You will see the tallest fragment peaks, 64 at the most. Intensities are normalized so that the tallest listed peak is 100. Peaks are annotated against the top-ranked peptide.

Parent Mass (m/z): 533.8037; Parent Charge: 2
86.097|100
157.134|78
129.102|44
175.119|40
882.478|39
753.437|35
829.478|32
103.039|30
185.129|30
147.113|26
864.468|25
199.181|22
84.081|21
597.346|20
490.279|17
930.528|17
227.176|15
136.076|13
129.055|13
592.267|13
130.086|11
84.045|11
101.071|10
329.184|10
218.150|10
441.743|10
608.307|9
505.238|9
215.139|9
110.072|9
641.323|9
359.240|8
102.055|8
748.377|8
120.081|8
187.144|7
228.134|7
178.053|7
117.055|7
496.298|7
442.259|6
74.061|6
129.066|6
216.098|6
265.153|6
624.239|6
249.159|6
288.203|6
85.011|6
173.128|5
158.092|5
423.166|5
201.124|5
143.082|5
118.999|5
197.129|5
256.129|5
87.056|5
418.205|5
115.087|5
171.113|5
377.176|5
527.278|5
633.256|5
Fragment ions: 175.119: y1 | 288.203: y2 | 359.240: y3 | 496.298: y4 | 597.346: y5 | 753.437: y7 | 882.478: y8 | 441.743: y8(2+) | 185.129: b2 | 158.092: y1-NH3 | 864.468: y8-H2O | 157.134: a2 | 173.128: int VT-CO | 201.124: int VT | 74.061: T immonium | 84.045: E-H2O immonium | 86.097: L/I immonium | 102.055: E immonium | 110.072: H immonium
Putative peptide: AIEGVTHALR
ID confidence: confident, 99%
Mods: none
Monoisotopic mass: 1065.5931 Da
Precursor mass error: -0.2 ppm
Share of listed intensity explained: 48%
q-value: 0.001
Protein match: Glutamate--tRNA ligase, cytoplasmic (GUS1, P46655)
Position in protein: 391-400
Organism: Saccharomyces cerevisiae
Peptide ends: one end was not made by the enzyme
Order not shown by the fragments: A1-I2, G4-V5

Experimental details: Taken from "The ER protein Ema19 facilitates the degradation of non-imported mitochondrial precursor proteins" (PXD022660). Organisms in this study: Chlamydomonas reinhardtii and Saccharomyces cerevisiae. Sample conditions: material: cell lysate; medium: full medium with 2% glucose; extract: GFP-Trap co-immunoprecipitation, on-bead tryptic digest. Digestion was done with trypsin. Acquisition instrument: Q Exactive HF. Fragments with a clear isotope pattern were recalculated as singly charged ions.